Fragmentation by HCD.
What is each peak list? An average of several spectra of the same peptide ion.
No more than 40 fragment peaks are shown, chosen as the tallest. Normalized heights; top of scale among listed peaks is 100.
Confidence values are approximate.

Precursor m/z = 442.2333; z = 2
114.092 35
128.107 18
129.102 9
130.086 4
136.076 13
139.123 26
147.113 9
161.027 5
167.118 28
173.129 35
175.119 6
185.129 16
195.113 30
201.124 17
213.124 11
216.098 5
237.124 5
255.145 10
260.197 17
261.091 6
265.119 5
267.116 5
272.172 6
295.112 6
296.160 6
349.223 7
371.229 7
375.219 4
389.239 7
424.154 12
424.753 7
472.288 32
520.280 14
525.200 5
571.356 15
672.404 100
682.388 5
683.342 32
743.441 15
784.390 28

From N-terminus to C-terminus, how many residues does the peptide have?
It contains 7 residues.

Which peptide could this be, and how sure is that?
  VTYMELK (0.99)

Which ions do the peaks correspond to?
129.102: y1-H2O, 130.086: y1-NH3, 136.076: imm(Y), 147.113: y1, 173.129: a2, 201.124: b2, 260.197: y2, 371.229: y3-H2O, 389.239: y3, 424.154: int YME, 520.280: y4, 525.200: int TYME, 683.342: y5, 784.390: y6

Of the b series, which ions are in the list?
b2.